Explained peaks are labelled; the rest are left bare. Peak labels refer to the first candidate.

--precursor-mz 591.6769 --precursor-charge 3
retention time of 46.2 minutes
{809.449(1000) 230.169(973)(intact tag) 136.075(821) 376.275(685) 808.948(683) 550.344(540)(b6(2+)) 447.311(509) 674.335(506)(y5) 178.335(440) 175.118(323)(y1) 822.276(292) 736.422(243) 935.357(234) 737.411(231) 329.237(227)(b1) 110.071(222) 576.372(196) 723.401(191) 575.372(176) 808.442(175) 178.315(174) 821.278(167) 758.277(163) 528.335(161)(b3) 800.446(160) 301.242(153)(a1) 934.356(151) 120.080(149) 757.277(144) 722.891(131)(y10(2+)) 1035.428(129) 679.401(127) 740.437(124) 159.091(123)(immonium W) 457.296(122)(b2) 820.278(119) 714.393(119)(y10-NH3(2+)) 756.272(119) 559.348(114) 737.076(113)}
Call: (+229.16)-VQAVK(+229.16)DWANQR [near certain]
Modified residues: a TMT 6/10/11-plex tag on the N-terminus and a TMT 6/10/11-plex tag on K5 | Elemental formula: C73[13C]8H131N21[15N]2O21 | Mass error: -0.6 ppm | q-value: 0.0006 | Protein: Coilin (COIL, P38432) | Protein positions: 205-215 | Measured neutral mass: 1772.009 Da | Stretches of unproven order: V4-D6, W7-Q10

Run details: The sample was prepared from Homo sapiens. The sample: material: cultured cells. Proteolytic enzyme: trypsin. Fragmentation by HCD; spectra measured on Orbitrap Fusion Lumos.